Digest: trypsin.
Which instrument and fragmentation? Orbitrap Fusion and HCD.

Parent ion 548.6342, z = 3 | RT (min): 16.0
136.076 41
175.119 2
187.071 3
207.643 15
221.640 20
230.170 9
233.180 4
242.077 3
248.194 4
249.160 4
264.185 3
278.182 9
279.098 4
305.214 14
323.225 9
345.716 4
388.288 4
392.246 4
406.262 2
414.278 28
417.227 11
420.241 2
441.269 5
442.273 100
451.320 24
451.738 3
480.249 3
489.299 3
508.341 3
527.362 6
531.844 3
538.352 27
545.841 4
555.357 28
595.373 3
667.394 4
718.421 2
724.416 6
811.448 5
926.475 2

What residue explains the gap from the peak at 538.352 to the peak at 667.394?
Spacing 129.042 -> glutamate (E), residue mass 129.043.

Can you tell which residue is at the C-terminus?
K = lysine.

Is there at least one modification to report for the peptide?
Yes. What should be reported: a TMTpro tag on the N-terminus and a TMTpro tag on K9.

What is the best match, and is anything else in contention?
[TMTpro]-HLYDSGESK[TMTpro]
Match probability: 0.99

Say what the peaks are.
451.32 y1; 538.35 y2; 667.39 y3; 724.42 y4; 811.45 y5; 926.48 y6; 442.27 b1; 221.64 b1++; 555.36 b2; 278.18 b2++; 718.42 b3; 417.23 b4++; 451.74 b5-H2O++; 480.25 b6-H2O++; 414.28 a1; 527.36 a2; 187.07 int GE; 279.10 int YD; 136.08 imm Y; 305.21 cleaved tag

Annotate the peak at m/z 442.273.
What appears at m/z 442.273 is b1, namely the first residue (H), charge 1+.

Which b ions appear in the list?
b1, b2, b3 and b4.

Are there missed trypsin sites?
None.

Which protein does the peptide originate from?
F-actin monooxygenase (Mical3, A0A8I6A4K7), residues 486 to 494.